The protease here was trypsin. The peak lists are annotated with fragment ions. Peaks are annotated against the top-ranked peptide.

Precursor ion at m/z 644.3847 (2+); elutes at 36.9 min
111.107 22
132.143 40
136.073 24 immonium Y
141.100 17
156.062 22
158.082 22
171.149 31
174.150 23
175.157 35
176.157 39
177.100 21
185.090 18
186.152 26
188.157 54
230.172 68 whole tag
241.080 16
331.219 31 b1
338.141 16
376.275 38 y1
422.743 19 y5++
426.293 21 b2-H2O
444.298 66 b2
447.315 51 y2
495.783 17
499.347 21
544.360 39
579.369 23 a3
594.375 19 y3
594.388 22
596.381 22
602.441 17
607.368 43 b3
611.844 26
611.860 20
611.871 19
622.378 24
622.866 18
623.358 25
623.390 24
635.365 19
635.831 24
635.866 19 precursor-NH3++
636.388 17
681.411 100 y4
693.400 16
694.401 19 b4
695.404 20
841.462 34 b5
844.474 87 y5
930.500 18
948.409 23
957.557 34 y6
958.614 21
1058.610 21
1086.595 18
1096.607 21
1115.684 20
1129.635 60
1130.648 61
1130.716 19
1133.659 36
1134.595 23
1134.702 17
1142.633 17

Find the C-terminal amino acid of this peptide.
Lysine, i.e. K.

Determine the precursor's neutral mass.
(m/z − 1.00728) × 2 = 1286.755 Da.

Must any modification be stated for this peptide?
Yes; a TMT 6/10/11-plex tag on the N-terminus and a TMT 6/10/11-plex tag on K7.

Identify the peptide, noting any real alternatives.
{"(+229.16)-TLYSFAK(+229.16)": "99%"}

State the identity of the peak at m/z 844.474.
The peak at m/z 844.474 comes from y5, that is, the last 5 residues (YSFAK), charge 1+.

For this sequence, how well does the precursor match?
The error is -7.1 ppm, given a calculated m/z of 644.3893.

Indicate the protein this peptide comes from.
Peptidase_M3 domain-containing protein (HaLaN_24499, A0A699ZV73, Haematococcus lacustris), residues 56 to 62.

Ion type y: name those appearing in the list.
y1, y2, y3, y4, y5 and y6.